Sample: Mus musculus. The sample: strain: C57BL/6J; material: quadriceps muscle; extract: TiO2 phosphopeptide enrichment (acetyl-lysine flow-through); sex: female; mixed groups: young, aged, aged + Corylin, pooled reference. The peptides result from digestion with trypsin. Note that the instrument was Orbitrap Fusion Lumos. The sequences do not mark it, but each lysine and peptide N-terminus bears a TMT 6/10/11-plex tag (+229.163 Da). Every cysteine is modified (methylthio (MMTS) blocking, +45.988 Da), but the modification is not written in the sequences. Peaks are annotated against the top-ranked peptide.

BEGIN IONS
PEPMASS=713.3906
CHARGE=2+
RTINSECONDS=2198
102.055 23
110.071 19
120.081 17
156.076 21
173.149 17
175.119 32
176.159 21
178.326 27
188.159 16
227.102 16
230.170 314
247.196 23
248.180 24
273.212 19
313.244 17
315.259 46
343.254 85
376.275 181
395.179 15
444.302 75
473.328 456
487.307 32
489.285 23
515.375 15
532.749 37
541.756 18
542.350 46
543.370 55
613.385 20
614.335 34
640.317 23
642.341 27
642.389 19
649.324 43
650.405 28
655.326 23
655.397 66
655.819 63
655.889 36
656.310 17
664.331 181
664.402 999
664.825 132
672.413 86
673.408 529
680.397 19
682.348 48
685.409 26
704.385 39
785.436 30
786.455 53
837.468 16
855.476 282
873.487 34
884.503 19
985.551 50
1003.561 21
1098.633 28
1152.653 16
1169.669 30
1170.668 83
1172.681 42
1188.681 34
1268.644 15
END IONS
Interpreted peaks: y1 (376.275) | y2 (473.328) | b1 (343.254) | b2 (444.302) | b3 (543.370) | b4 (672.413) | b5 (786.455) | y3-H3PO4 (542.350) | y5-H3PO4 (785.436) | y6-H3PO4 (884.503) | y7-H3PO4 (985.551) | b6-H3PO4 (855.476) | a1 (315.259) | a3 (515.375) | precursor-H3PO4^2+ (664.402) | precursor-H2O^2+ (704.385) | imm. E (102.055) | tag ion (230.170)
Proposed peptides: {"LTVENS(ph)PK": "confident"}
Theoretical neutral mass: 1424.7682 Da; Mass error: -1.1 ppm; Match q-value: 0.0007; Source protein: Density-regulated protein (Denr, Q9CQJ6); Residues: 68-75; Taxon: Mus musculus; Residues whose order the peaks leave open: none